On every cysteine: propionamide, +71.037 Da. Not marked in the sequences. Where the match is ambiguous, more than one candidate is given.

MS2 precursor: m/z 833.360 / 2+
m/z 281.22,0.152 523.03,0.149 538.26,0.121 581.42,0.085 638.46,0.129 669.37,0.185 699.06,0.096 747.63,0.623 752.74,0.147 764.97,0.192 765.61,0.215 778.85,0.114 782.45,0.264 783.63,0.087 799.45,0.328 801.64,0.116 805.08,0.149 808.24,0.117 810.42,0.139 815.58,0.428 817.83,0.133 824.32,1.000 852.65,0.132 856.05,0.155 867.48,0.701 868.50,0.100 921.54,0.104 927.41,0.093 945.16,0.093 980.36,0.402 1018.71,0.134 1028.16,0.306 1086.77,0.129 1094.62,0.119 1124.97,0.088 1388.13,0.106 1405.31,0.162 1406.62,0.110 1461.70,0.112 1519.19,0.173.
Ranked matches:
1. ATNGNNNLGGDDFDNK, almost certain, 99%
Modifications: none | Intensity explained: 50% | Bond coverage: 7 of 15 | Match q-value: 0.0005 | From protein: Chaperone protein DnaK (dnaK, A0A4P9CEY8) | Position in protein: 193-208 | Species: Eubacterium maltosivorans | Observed mass: 1664.705 Da | Residues the ladder does not order: A1-T2, N3-N7, G10-D11, F13-D14, N15-K16
Ions assigned:
* 523.03 = y4
* 747.63 = y14++
* 799.45 = b8
* 810.42 = y7
* 824.32 = p-H2O++
* 856.05 = b9
* 867.48 = y8
* 868.50 = y8 M+1
* 980.36 = y9
* 1028.16 = b11
* 1405.31 = b14

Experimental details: Sample origin: Eubacterium maltosivorans. Sample details: material: cells; time: late exponential phase. Digestion was done with trypsin. The measurements used LTQ Orbitrap as the mass spectrometer and CID for fragmentation. Fragment tolerance: 0.5 m/z.